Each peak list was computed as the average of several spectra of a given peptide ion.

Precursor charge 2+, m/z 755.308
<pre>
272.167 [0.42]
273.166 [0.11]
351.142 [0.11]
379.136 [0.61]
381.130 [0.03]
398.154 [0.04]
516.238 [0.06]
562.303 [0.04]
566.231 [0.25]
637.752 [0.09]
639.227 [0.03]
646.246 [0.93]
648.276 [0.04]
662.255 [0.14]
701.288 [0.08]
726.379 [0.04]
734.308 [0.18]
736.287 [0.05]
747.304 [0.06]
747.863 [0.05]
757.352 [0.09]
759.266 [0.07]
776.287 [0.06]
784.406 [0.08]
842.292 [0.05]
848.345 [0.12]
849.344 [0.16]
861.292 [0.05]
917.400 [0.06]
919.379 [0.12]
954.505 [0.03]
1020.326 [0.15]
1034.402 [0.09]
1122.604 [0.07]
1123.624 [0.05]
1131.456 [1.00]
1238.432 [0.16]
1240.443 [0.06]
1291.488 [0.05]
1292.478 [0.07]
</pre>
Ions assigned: 272.167 = y2 +PR | 516.238 = y4 +ED | 734.308 = y6 +SM | 848.345 = y7 +N | 919.379 = y8 +A | 1034.402 = y9 +D | 1131.456 = y10 +P | 566.231 = y10^2 | 1291.488 = y11 +C(+57.02) | 646.246 = y11^2 | 379.136 = b3 +FAC(+57.02) | 662.255 = b6 +PDA | 776.287 = b7 +N | 1238.432 = b11 | 759.266 = b7-NH3 | 351.142 = a3 | 398.154 = internal PDAN | 273.166 = y2 M+1 | 1292.478 = y11 M+1
Proposed peptides:
1. FAC(+57.02)PDANSMEDPR (prob. 0.99)
Mods: carbamidomethylation on C3; Elemental formula: C61H92N18O23S2; Monoisotopic mass: 1508.6024 Da; Matched intensity: 77%; Bonds covered: 8 of 12; Residues whose order the peaks leave open: F1-A2, S8-M9, E10-D11, P12-R13

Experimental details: organism=Zea mays. The technique used to fragment the peptides was CID.